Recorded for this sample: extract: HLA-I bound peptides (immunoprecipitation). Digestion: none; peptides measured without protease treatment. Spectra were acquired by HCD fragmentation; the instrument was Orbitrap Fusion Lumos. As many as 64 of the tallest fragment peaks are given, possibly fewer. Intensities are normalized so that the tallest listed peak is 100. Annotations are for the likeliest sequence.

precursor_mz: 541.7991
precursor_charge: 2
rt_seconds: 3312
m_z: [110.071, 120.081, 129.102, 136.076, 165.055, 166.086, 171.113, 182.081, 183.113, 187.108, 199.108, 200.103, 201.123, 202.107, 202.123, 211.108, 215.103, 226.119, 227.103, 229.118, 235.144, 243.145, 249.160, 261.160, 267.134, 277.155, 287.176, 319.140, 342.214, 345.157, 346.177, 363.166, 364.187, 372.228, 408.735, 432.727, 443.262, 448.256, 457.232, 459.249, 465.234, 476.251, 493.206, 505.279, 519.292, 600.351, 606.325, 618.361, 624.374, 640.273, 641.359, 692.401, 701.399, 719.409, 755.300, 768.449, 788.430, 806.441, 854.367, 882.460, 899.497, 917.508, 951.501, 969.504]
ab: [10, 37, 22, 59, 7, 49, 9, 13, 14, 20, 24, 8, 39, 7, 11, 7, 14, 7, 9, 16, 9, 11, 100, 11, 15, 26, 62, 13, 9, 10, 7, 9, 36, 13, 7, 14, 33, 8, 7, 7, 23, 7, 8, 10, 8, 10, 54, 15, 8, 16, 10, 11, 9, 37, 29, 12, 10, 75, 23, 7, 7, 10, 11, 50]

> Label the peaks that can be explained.
166.086: y1 +F
267.134: y2 +T
364.187: y3 +P
465.234: y4 +T
692.401: y6 +KV
806.441: y7 +N
969.504: y8 +Y
277.155: b2 +IY
519.292: b4 +NK
618.361: b5 +V
719.409: b6 +T
408.735: b7²⁺ +P
917.508: b8 +T
346.177: y3-H2O
788.430: y7-H2O
951.501: y8-H2O
476.251: y8-H2O²⁺
600.351: b5-H2O
701.399: b6-H2O
899.497: b8-H2O
249.160: a2
171.113: int. TP-CO
183.113: int. VT-H2O
199.108: int. TP
201.123: int. VT
243.145: int. NK
342.214: int. NKV
443.262: int. NKVT
505.279: int. YNKV
120.081: immonium F
136.076: immonium Y

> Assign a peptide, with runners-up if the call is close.
IYNKVTPTF
Match confidence: confident, 99%
Likely also present: EVVDFSSHY/2 at m/z 541.74, with y1 182.081, b2 229.118, y2 319.140, y4 493.206, y5 640.273, y6 755.300, y7 854.367